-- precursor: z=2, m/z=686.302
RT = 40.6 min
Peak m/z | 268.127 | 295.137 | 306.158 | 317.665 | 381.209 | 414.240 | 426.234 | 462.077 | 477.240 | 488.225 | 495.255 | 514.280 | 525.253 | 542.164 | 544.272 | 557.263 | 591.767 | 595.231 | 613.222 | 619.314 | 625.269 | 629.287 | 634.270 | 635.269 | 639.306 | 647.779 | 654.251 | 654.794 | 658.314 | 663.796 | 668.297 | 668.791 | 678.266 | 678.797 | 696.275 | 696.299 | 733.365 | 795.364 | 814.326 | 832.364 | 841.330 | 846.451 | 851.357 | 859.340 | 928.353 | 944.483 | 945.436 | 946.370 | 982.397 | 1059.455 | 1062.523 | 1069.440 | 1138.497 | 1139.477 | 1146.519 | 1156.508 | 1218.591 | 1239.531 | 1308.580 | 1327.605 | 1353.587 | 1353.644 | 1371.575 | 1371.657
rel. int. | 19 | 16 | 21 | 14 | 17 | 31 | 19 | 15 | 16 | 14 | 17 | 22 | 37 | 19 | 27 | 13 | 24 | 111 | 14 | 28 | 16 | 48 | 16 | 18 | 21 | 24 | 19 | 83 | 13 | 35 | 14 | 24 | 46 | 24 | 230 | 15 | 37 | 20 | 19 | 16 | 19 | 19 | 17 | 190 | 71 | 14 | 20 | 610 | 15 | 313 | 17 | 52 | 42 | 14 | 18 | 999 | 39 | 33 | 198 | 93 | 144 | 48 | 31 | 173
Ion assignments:
295.14,b3-H2O
306.16,y2
426.23,b4
495.26,b5-H2O
595.23,y4
629.29,y10++
658.31,b6-H2O
678.27,y5-H2O
696.28,y5
841.33,y6-H2O
859.34,y6
928.35,y7-H2O
946.37,y7
1059.46,y8
1138.50,y9-H2O
1139.48,y9-NH3
1156.51,y9
Interpretation: NTPLSYTC(+57.02)EMR, 99%
Mods: carbamidomethylation on C8
Molecular formula: C56H90N16O20S2
Theoretical neutral mass: 1370.5959 Da
Share of listed intensity explained: 63%
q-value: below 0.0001

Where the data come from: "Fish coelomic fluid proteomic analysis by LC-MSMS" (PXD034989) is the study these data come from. The digesting enzyme was trypsin. Data acquired on timsTOF Pro.